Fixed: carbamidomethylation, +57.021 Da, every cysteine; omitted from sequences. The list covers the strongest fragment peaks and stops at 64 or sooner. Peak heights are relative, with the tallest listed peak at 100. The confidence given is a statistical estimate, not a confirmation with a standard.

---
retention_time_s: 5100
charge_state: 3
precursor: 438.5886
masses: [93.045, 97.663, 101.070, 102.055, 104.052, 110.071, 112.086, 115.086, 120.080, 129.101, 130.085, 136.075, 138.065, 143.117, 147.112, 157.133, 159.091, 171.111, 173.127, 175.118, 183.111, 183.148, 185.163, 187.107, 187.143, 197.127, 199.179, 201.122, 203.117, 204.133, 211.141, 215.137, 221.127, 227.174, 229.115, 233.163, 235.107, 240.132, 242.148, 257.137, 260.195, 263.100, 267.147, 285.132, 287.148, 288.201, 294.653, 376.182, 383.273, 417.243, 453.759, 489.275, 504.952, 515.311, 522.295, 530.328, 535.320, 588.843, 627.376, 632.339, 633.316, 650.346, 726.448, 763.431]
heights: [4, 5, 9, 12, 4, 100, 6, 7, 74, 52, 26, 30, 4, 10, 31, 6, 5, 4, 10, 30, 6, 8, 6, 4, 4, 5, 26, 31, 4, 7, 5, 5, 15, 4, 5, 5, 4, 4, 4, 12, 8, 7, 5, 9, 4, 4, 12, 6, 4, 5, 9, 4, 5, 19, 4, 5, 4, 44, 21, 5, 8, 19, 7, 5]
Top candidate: HFFRVPLIQ(deam)R
How sure: 98%
PTMs: deamidation on Q9 | Elemental formula: C63H96N18O13 | Precursor error: +2.7 ppm | Intensity explained: 48% | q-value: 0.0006 | Observed mass: 1312.744 Da | Order not shown by the fragments: F3-R4, I8-Q9
Explained peaks:
110.071  immonium H
112.086  immonium R-17
120.080  immonium F
175.118  y_1
183.148  int(PL-28)
197.127  int(VP)
199.179  int(LI-28)
211.141  int(PL)
227.174  int(LI)
257.137  a_2
285.132  b_2
294.653  b_4^2
417.243  y_3
515.311  y_8^2
530.328  y_4
588.843  y_9^2
627.376  y_5
726.448  y_6

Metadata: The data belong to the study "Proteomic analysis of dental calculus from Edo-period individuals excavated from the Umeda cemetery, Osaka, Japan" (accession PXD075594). Palaeoproteomic analysis of dental calculus from premodern commoners buried in an urban cemetery, used to identify dietary proteins and assess the accessibility of food items. Calculus from each individual was extracted separately, and EDTA and pellet fractions were analysed by LC-MS/MS alongside bone collagen stable isotope analysis. Sample details: organism: Homo sapiens; material: dental calculus (archaeological). The proteins were cleaved with trypsin. MS2 spectra: HCD, acquired on Q Exactive Plus.